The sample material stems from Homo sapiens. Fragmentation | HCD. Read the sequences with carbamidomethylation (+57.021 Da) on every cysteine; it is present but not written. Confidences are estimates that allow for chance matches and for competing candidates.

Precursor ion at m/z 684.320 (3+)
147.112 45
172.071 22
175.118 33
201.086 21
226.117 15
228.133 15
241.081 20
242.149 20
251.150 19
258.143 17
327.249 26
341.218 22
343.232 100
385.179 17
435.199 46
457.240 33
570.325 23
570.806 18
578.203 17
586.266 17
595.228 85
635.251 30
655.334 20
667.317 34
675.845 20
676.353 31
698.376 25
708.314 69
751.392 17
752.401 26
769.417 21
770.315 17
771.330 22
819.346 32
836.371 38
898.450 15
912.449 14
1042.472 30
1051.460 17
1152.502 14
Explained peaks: 147.11 (y(1) +K), 435.20 (y(3) +CQ), 595.23 (y(4) +C), 708.31 (y(5) +L), 836.37 (y(6) +Q), 1051.46 (y(8) +SQ), 1152.50 (y(9) +T), 457.24 (b(4)), 570.33 (b(5) +L), 698.38 (b(6) +Q), 769.42 (b(7) +A), 898.45 (b(8) +E), 258.14 (y(2)-NH3), 578.20 (y(4)-NH3), 819.35 (y(6)-NH3), 226.12 (b(2)-NH3), 201.09 (internal AE), 242.15 (internal LQ), 341.22 (internal VLQ)
Candidates:
1. NKDVLQAETSQQLCCQK via the M+1 peak [likely, 80%]
2. NKDVLQAETSQ[Deamidated]QLCCQK [unlikely, 10%]
Protein match: Sorting nexin-6 (SNX6, Q9UNH7)
Taxon: Homo sapiens
Neutral mass: 2049.938 Da (M+1 peak)